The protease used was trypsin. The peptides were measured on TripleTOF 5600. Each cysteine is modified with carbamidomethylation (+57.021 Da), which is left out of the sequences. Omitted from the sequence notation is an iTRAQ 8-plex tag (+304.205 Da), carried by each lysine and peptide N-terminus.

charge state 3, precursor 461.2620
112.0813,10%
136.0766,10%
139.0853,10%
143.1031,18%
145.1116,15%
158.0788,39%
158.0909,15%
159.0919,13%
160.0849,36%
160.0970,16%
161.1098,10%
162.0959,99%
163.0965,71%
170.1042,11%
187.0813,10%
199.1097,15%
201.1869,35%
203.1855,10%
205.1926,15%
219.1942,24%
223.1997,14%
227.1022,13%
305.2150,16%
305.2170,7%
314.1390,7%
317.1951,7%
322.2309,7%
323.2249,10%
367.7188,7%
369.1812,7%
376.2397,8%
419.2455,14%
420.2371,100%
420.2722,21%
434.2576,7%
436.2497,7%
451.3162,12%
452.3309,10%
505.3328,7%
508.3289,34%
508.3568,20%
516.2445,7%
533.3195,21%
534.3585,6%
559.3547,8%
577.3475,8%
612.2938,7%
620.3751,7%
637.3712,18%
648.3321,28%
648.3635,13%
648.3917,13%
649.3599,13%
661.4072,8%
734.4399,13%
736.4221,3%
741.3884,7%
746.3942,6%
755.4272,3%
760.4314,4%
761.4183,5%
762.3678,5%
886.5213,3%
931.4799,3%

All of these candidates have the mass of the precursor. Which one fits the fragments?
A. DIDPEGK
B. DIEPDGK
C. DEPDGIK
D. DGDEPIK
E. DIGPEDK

A: DIDPEGK.

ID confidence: 95%
Fragment matches: 367.7188 = y4(2+), 420.2371 = b1, 451.3162 = y1, 505.3328 = a2, 508.3289 = y2, 533.3195 = b2, 637.3712 = y3, 648.3635 = b3, 734.4399 = y4, 931.4799 = b6